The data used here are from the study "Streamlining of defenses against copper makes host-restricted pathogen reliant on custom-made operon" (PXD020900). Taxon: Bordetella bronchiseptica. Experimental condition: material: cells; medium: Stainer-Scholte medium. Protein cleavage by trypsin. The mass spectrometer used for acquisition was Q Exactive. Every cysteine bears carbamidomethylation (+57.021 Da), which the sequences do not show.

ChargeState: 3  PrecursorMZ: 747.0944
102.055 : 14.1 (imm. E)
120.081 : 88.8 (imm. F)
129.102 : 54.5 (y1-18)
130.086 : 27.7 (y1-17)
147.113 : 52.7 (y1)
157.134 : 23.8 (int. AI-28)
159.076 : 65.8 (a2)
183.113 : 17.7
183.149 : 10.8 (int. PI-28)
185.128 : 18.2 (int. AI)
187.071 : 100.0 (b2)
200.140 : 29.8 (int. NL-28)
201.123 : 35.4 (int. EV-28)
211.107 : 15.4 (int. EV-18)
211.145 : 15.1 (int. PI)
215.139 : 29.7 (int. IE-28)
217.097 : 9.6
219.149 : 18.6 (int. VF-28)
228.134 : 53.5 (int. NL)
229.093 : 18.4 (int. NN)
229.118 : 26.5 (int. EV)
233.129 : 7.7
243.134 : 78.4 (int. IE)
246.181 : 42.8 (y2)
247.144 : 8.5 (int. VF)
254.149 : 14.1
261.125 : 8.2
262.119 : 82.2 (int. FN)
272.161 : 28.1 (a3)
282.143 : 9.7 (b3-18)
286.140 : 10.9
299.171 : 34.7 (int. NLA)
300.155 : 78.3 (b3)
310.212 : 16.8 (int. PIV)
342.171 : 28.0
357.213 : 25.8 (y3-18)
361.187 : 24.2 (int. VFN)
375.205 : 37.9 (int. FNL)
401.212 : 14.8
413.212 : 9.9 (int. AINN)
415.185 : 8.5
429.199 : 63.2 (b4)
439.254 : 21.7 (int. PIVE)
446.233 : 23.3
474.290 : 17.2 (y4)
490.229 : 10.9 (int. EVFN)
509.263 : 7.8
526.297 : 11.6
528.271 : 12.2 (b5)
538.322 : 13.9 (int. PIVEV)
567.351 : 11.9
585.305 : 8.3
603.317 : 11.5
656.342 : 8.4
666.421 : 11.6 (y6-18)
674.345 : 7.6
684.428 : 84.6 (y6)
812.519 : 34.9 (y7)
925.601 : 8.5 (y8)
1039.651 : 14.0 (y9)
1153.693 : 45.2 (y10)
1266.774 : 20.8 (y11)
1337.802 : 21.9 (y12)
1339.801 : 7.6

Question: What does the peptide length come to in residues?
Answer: It has 20 residues.

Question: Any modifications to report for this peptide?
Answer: Negative.

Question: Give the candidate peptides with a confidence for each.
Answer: {"DAIEVFNLAINNIKPIVEVK": "99%"}

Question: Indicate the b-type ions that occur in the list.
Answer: b2, b3, b4 and b5.

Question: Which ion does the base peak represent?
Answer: The peak at m/z 187.071 is assigned to b2, which represents the first 2 residues (DA), charge 1+.